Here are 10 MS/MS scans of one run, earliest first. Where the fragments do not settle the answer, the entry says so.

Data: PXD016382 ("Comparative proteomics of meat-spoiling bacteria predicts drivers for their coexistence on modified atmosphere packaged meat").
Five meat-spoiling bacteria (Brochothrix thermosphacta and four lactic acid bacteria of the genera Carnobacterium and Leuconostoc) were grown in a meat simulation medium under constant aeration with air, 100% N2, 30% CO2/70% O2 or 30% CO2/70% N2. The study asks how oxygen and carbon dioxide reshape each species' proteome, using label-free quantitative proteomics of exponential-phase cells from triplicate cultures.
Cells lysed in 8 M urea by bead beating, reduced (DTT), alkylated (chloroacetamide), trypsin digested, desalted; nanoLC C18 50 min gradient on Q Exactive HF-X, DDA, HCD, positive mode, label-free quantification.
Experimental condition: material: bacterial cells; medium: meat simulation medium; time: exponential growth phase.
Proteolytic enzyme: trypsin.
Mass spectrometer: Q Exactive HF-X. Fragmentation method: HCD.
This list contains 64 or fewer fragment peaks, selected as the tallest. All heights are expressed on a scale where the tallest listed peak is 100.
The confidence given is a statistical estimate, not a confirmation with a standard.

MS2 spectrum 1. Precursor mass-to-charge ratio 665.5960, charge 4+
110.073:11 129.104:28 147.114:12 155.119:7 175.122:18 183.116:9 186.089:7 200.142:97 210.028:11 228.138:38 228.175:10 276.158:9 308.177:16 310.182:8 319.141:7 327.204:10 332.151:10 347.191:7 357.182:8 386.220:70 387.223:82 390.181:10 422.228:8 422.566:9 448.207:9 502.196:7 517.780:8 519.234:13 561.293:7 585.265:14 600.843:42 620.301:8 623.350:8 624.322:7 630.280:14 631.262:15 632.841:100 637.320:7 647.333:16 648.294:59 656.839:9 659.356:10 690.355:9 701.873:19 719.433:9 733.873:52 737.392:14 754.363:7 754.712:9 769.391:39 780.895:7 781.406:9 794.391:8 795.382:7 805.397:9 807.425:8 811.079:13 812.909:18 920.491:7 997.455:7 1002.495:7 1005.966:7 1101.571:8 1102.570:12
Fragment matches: y1 +R = 175.122 | y10++ = 632.841 | y10+++ = 422.228 | y11++ +D = 690.355 | y12++ +S = 733.873 | y13++ +A = 769.391 | y14++ +S = 812.909 | y22+++ = 811.079 | b2 +NI = 228.138 | b3 +V = 327.204 | b7 = 719.433 | b10++ +SNN = 517.780 | b11++ +S = 561.293 | y10-CH4SO++ = 600.843 | y10-NH3++ = 624.322 | y12-CH4SO++ = 701.873 | y13-CH4SO++ = 737.392 | b3-NH3 = 310.182 | a2 = 200.142 | VAH internal = 308.177 | LEN internal = 357.182 | immonium H = 110.073 | y10+++ iso1 = 422.566
First choice: NIVAHLASNNSASDPM[Oxidation]LENRPVHR at M+1
Estimated probability: 90%
Modifications: oxidation on M16

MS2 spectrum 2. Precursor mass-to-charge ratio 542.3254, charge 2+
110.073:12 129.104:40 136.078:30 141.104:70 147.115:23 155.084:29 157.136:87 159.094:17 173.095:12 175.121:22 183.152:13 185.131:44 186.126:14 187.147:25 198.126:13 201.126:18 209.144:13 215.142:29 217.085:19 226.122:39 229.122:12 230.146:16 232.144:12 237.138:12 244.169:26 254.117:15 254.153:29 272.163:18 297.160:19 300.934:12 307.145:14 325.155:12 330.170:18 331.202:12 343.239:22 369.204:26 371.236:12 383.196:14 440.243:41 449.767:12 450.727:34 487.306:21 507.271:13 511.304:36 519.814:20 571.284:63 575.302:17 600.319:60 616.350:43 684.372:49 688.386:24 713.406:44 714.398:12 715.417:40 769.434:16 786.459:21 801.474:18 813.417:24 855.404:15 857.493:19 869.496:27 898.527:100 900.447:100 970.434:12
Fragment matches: y1 +K = 147.115 | y5 = 575.302 | y6 +I = 688.386 | y7 +I = 801.474 | y8 +P = 898.527 | y8++ = 449.767 | y1-H2O = 129.104 | immonium W = 159.094
First choice: K[Carbamidomethyl]PIIAGNWK
Estimated probability: 25%
Competing matches: [Carbamidomethyl]-KPIIAGNWK (prob. 15%)

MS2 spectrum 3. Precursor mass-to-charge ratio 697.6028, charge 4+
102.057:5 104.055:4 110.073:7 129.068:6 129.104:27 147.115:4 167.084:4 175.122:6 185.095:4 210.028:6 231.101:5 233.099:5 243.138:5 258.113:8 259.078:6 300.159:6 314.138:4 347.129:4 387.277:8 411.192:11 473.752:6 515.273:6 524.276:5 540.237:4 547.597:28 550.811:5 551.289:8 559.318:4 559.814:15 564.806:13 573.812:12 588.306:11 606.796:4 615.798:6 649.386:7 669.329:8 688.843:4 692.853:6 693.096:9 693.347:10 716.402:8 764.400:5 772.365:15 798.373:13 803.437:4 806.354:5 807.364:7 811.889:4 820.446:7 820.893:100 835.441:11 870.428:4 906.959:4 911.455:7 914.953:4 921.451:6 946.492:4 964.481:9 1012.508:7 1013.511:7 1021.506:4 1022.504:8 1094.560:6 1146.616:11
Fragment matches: y1 +R = 175.122 | y3 +IV = 387.277 | y6 +DFD = 764.400 | y7 +A = 835.441 | y8 +E = 964.481 | y10++ +EH = 615.798 | y13++ +PTD = 772.365 | y14++ +P = 820.893 | y14+++ = 547.597 | y15++ +V = 870.428 | b6 = 588.306 | b7 +K = 716.402 | b9 +TE = 946.492 | b9++ = 473.752 | b10++ +T = 524.276 | b11 +V = 1146.616 | b11++ = 573.812 | y10-H2O++ = 606.796 | y14-H2O++ = 811.889 | b10-H2O++ = 515.273 | b11-H2O++ = 564.806 | p-H2O++++ = 692.853 | p-NH3++++ = 693.096 | TE internal = 231.101 | PTD internal = 314.138 | PPTD internal = 411.192 | PPTDE internal = 540.237 | immonium E = 102.057 | immonium H = 110.073 | p-NH3++++ iso1 = 693.347
First choice: KGSESVKTETVPPTDEHEADFDIVR at M+1
Estimated probability: 99%
Modifications: none

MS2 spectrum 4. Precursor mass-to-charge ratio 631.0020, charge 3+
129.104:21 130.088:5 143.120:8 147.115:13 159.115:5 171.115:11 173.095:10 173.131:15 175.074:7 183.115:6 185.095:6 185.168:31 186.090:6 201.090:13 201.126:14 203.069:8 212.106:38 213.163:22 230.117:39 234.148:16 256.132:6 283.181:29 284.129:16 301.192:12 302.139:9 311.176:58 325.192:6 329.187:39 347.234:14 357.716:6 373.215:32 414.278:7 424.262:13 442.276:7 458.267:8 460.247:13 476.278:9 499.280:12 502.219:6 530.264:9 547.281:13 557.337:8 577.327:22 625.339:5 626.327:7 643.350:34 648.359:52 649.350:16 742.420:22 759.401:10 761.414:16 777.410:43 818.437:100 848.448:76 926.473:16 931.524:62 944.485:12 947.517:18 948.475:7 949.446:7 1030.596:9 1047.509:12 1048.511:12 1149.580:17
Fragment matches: y1 +K = 147.115 | y2 +S = 234.148 | y3 +L = 347.234 | y4 +E = 476.278 | y5 +T = 577.327 | y6 +A = 648.359 | y7 +E = 777.410 | y8 +A = 848.448 | y9 +V = 947.517 | y11 +N[Deamidated]S = 1149.580 | b2 +AN = 186.090 | b5 +KTD = 530.264 | b6 +L = 643.350 | b7 +V = 742.420 | b9 +N[Deamidated]S = 944.485 | y1-H2O = 129.104 | y1-NH3 = 130.088 | y4-H2O = 458.267 | y7-H2O = 759.401 | b6-H2O = 625.339 | b6-NH3 = 626.327 | b9-H2O = 926.473 | VN[Deamidated]S-H2O internal = 284.129 | VN[Deamidated]S internal = 302.139
First choice: ANKTDLVN[Deamidated]SVAEATELSK
Estimated probability: 95%
Modifications: deamidation on N8

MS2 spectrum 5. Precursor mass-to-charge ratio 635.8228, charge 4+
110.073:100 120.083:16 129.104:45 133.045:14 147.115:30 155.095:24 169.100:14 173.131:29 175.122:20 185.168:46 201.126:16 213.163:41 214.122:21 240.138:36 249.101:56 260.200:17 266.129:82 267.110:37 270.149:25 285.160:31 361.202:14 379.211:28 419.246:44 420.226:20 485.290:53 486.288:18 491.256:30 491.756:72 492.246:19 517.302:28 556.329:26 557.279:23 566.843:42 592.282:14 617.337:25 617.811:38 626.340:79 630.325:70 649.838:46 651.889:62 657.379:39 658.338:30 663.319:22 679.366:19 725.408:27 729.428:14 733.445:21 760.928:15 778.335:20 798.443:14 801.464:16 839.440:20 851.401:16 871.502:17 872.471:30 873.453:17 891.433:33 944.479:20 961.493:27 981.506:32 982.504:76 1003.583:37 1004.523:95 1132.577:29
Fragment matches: y1 +R = 175.122 | y6 = 733.445 | y9++ +GDK = 517.302 | y10++ +V = 566.843 | y12++ +GL = 651.889 | y13++ +M[Oxidation] = 725.408 | y14++ +A = 760.928 | y18++ = 961.493 | b3-H2O = 240.138 | immonium C(cam) = 133.045
First choice: GTVC[Carbamidomethyl]SLGDNDAM[Oxidation]GLVGDKPLKGYR at M+1
Estimated probability: 90%
Modifications: carbamidomethylation on C4 and oxidation on M12

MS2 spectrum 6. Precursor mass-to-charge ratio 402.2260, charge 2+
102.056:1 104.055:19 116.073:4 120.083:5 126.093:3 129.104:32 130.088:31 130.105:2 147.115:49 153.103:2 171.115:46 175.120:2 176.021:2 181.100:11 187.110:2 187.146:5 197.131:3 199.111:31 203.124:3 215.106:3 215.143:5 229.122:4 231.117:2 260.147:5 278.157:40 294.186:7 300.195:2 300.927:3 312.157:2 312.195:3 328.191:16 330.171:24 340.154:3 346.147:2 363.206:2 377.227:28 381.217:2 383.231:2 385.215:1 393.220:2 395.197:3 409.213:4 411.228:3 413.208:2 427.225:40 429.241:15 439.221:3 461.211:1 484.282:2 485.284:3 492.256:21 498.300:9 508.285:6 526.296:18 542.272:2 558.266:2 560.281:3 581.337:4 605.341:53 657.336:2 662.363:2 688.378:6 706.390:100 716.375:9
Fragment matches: y1 +K = 147.115 | y2 +M = 278.157 | y3 +V = 377.227 | y4 +D = 492.256 | y5 +L = 605.341 | y6 +T = 706.390 | b2 +PT = 199.111 | b3 +L = 312.195 | b4 +D = 427.225 | b5 +V = 526.296 | b6 +M = 657.336 | y1-H2O = 129.104 | y1-NH3 = 130.088 | y2-H2O = 260.147 | y6-H2O = 688.378 | b2-H2O = 181.100 | b3-H2O = 294.186 | b4-H2O = 409.213 | b5-H2O = 508.285 | a2 = 171.115 | a5 = 498.300 | p-H2O++ = 393.220 | DV-CO internal = 187.110 | TL-CO internal = 187.146 | TL-H2O internal = 197.131 | VM-CO internal = 203.124 | DV internal = 215.106 | TL internal = 215.143 | LD internal = 229.122 | VM internal = 231.117 | LDV internal = 328.191 | TLD internal = 330.171 | DVM internal = 346.147 | TLDV internal = 429.241 | immonium M = 104.055
First choice: PTLDVMK
Estimated probability: 99%
Modifications: none

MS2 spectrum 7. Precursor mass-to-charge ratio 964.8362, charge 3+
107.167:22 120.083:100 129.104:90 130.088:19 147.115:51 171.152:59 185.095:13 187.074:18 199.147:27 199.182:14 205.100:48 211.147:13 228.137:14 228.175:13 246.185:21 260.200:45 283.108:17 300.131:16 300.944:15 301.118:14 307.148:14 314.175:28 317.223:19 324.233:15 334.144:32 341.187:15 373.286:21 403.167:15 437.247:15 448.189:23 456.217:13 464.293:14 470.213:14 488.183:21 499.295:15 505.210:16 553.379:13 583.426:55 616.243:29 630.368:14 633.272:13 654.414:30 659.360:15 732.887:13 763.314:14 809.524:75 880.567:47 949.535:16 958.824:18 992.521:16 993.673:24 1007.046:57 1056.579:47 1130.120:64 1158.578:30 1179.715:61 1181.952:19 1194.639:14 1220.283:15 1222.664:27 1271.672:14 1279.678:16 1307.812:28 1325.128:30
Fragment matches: y1 +K = 147.115 | y2 +I = 260.200 | y3 +I = 373.286 | y5 +PL = 583.426 | y7 +PE = 809.524 | y8 +A = 880.567 | y11 +GEI = 1179.715 | y12 +K = 1307.812 | y12++ = 654.414 | y17++ = 949.535 | y18++ +D = 1007.046 | y19++ +V = 1056.579 | y20++ +F = 1130.120 | y22++ +GQ = 1222.664 | y23++ +N = 1279.678 | b2 +FG = 205.100 | b3 +E = 334.144 | b4 +N = 448.189 | b5 +G = 505.210 | b6 +Q = 633.272 | y1-H2O = 129.104 | y1-NH3 = 130.088 | b5-NH3 = 488.183 | b6-NH3 = 616.243 | b7-NH3 = 763.314 | p-NH3+++ = 958.824 | GE internal = 187.074 | PL internal = 211.147 | VK internal = 228.175 | GEN-H2O internal = 283.108 | GEN internal = 301.118 | EIA internal = 314.175 | PLI internal = 324.233 | PEPL internal = 437.247 | immonium F = 120.083
First choice: FGENGQFVDDDNFVKGEIAPEPLIIK at M+1
Estimated probability: 99%
Modifications: none

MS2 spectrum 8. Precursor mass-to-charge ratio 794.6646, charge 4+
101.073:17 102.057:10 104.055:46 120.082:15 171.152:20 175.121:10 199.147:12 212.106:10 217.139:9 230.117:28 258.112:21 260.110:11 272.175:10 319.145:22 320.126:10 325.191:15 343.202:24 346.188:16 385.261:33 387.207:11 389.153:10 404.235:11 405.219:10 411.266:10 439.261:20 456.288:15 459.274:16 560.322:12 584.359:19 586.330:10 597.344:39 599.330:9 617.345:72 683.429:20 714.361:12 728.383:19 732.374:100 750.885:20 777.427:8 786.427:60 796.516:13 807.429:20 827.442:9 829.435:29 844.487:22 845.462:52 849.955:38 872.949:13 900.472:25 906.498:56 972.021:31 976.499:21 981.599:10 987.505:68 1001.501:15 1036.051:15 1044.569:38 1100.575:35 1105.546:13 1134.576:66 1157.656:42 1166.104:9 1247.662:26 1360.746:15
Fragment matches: y1 +R = 175.121 | y3 +NG = 346.188 | y4 +I = 459.274 | y5 +T = 560.322 | y6 +G = 617.345 | y7 +D = 732.374 | y8 +I = 845.462 | y9 +M = 976.499 | y10 +E = 1105.546 | b2 +VV = 199.147 | b15++ = 849.955 | b16++ +I = 906.498 | b17++ +M = 972.021 | b18++ +Q = 1036.051 | b19++ +E = 1100.575 | b20++ +M = 1166.104 | y6-H2O = 599.330 | y7-H2O = 714.361 | y8-H2O = 827.442 | a2 = 171.152 | MQE internal = 389.153 | immonium Q = 101.073 | immonium E = 102.057 | immonium M = 104.055
First choice: VVPIVHN[Deamidated]RPIEDVNDIMQEMIDGTINGR
Estimated probability: 40%
Competing matches: VVPIVHNRPIEDVN[Deamidated]DIMQEMIDGTINGR (prob. 40%)

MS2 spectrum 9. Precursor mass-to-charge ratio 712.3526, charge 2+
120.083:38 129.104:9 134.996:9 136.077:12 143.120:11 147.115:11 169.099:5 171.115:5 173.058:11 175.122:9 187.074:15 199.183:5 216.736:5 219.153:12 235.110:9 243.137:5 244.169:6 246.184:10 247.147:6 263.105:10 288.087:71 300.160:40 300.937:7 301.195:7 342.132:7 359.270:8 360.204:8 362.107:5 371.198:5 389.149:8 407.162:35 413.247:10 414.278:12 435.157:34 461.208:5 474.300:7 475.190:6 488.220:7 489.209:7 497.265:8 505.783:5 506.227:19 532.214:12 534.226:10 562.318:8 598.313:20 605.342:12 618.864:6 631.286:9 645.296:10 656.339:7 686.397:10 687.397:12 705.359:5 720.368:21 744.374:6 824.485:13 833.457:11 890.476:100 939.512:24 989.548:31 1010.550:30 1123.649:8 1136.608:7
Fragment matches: y1 +K = 147.115 | y2 +V = 246.184 | y3 +I = 359.270 | y4 +D = 474.300 | y5 +M = 605.342 | y6 +D = 720.368 | y7 +I = 833.457 | y8 +G = 890.476 | y9 +V = 989.548 | y10 +F = 1136.608 | b2 +N[Deamidated]G = 173.058 | b3 +D = 288.087 | b4 +F = 435.157 | b5 +V = 534.226 | y1-H2O = 129.104 | a4 = 407.162 | GI-CO internal = 143.120 | GI internal = 171.115 | FV-CO internal = 219.153 | DF-CO internal = 235.110 | FV internal = 247.147 | DF internal = 263.105 | DMD internal = 362.107 | IDMD internal = 475.190 | immonium F = 120.083
First choice: N[Deamidated]GDFVGIDMDIVK
Estimated probability: 98%
Modifications: deamidation on N1

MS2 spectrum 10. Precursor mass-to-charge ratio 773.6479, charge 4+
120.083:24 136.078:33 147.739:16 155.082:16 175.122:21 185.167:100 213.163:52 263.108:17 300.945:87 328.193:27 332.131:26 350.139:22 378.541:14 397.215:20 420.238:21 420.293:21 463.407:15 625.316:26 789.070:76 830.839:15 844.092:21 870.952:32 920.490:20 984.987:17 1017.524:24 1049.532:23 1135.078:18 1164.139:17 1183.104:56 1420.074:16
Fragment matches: y1 +R = 175.122 | y9 = 1017.524 | y16++ = 870.952 | y17++ +V = 920.490 | y19++ +EE = 1049.532 | y22++ +PGL = 1183.104 | y22+++ = 789.070 | b2 +IV = 213.163 | b3 +D = 328.193 | a2 = 185.167 | PG internal = 155.082 | DF internal = 263.108 | DFS-H2O internal = 332.131 | DFS internal = 350.139 | PGLE internal = 397.215 | immonium F = 120.083 | immonium Y = 136.078
First choice: IVDFSYPGLEEVESLASHVTGFEIASHR at M+2
Estimated probability: 90%
Modifications: none